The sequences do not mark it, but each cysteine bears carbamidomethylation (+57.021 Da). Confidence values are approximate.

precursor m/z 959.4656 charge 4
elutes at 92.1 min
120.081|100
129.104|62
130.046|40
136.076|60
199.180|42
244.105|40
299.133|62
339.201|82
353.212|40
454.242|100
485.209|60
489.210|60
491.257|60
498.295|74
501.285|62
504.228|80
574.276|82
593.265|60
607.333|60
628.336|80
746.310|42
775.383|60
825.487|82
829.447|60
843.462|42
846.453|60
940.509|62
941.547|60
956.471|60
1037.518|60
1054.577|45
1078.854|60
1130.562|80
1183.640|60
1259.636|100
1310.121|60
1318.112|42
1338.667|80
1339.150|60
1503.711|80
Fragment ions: 1037.518 y18++, 1130.562 y20++ +SV, 1259.636 y22++ +EE, 1310.121 y23++ +T, 1338.667 y24++ +G, 1503.711 y27++ +GSW, 1318.112 b25++, 129.104 y1-H2O, 485.209 b5-H2O, 120.081 immonium F
Sequence: VAMNSVINGSWGTEESVSDNPFKKGEAFEMFSVIK [low, 60%]
Neutral mass: 3833.833 Da

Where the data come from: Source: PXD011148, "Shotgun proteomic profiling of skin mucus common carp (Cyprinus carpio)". This one is from Cyprinus carpio. Recorded for this sample: material: skin mucus; treatment: Ichthyophthirius multifiliis exposure by cohabitation; time: 9 days post-exposure; group: exposed 9 days. Enzyme: trypsin. What were the spectra measured on? TripleTOF 5600.